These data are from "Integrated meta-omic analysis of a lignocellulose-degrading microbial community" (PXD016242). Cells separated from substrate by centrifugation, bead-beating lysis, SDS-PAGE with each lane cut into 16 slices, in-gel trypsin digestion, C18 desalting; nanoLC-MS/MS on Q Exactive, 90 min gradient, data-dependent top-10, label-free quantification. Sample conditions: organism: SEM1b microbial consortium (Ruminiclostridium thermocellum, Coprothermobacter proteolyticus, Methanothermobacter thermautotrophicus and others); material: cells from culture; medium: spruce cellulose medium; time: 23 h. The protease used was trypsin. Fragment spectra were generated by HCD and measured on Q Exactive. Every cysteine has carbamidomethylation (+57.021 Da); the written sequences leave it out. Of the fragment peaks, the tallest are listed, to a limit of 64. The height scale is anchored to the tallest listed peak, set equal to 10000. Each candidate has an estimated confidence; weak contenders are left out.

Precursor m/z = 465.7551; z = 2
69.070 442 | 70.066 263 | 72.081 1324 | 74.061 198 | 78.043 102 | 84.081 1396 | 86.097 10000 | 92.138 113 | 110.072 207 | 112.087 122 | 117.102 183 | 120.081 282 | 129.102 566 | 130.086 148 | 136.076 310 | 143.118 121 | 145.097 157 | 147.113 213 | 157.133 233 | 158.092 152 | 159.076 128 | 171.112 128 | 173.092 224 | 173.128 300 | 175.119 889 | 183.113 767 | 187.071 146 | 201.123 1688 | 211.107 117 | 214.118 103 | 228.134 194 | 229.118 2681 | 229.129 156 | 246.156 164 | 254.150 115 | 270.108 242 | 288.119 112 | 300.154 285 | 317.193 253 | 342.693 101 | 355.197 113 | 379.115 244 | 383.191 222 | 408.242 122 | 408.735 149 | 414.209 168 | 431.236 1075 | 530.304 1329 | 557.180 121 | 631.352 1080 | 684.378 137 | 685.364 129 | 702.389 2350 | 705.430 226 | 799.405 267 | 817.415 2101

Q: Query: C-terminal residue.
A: Arginine, symbol R.

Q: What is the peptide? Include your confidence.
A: IDATVNAAR
Probability correct: 0.99

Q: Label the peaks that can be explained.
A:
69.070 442 ? | 70.066 263 ? | 72.081 1324 immonium V | 74.061 198 immonium T | 78.043 102 ? | 84.081 1396 ? | 86.097 10000 immonium L/I | 92.138 113 ? | 110.072 207 ? | 112.087 122 immonium R-NH3 | 117.102 183 ? | 120.081 282 ? | 129.102 566 ? | 130.086 148 ? | 136.076 310 ? | 143.118 121 ? | 145.097 157 internal AT-CO | 147.113 213 ? | 157.133 233 ? | 158.092 152 y1-NH3 | 159.076 128 internal DA-CO | 171.112 128 ? | 173.092 224 internal AT | 173.128 300 ? | 175.119 889 y1 | 183.113 767 ? | 187.071 146 internal DA | 201.123 1688 a2 | 211.107 117 b2-H2O | 214.118 103 internal VN | 228.134 194 ? | 229.118 2681 b2 | 229.129 156 y2-NH3 | 246.156 164 y2 | 254.150 115 ? | 270.108 242 internal DAT-H2O | 288.119 112 internal DAT | 300.154 285 b3 | 317.193 253 y3 | 342.693 101 y7-H2O^2+ | 355.197 113 ? | 379.115 244 ? | 383.191 222 b4-H2O | 408.242 122 ? | 408.735 149 ? | 414.209 168 y4-NH3 | 431.236 1075 y4 | 530.304 1329 y5 | 557.180 121 ? | 631.352 1080 y6 | 684.378 137 y7-H2O | 685.364 129 ? | 702.389 2350 y7 | 705.430 226 ? | 799.405 267 y8-H2O | 817.415 2101 y8